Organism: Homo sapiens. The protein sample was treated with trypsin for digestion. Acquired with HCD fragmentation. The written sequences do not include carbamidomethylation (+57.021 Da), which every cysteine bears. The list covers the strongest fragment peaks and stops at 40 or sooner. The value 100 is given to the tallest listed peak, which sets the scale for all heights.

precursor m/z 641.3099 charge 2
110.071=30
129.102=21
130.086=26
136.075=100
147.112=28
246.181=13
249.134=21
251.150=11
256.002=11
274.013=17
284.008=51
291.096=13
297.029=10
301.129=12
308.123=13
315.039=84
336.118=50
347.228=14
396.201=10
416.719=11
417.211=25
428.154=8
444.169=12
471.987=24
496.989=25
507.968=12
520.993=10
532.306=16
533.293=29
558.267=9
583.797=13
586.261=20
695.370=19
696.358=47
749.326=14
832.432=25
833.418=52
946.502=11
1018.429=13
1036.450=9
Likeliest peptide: DGYIHYGQ[+0.9840]TVK 0.99
PTMs: deamidation on Q8
Share of listed intensity explained: 60%
Backbone bonds with an ion: 8 of 10
Protein match: Recombining binding protein suppressor of hairless (RBPJ, Q06330)
Residues: 239-249
Species: Homo sapiens
Measured neutral mass: 1280.605 Da
Order not fixed by the main ion series: G2-Y3, G7-Q8
Peak identities: y1 at 147.112 | y2 at 246.181 | y3 at 347.228 | y5 at 533.293 | y6 at 696.358 | y7 at 833.418 | y7++ at 417.211 | y8 at 946.502 | y10++ at 583.797 | b3 at 336.118 | b5 at 586.261 | b6 at 749.326 | b9 at 1036.450 | y1-H2O at 129.102 | y1-NH3 at 130.086 | b9-H2O at 1018.429 | a3 at 308.123 | a5 at 558.267 | internal IH at 251.150 | internal HY at 301.129 | imm H at 110.071 | imm Y at 136.075